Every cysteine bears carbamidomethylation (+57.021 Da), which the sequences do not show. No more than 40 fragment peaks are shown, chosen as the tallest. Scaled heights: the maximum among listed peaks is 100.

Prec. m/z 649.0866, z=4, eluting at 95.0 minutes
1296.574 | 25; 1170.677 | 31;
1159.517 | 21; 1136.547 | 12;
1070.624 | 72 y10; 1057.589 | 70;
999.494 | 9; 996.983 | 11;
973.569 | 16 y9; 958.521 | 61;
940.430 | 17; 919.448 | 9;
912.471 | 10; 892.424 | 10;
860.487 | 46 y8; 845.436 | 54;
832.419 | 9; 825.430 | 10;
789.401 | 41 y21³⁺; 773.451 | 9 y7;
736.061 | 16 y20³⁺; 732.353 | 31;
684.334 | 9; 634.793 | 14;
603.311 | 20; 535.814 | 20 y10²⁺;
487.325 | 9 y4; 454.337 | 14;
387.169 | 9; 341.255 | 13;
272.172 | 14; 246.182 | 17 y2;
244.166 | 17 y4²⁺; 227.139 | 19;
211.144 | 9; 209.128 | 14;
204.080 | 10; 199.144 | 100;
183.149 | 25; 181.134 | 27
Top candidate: (+43.01)-ALCAEADRLQQSHPLSASQIQVK, unlikely, 30%
Neutral mass: 2592.317 Da

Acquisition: Material from Mus musculus was analysed. Conditions of this sample: material: whole brain lysate immunoprecipitate; treatment: control IgG IP; extract: gel plug in-gel tryptic digest. Enzyme: trypsin. Instrument: Q Exactive Plus, HCD.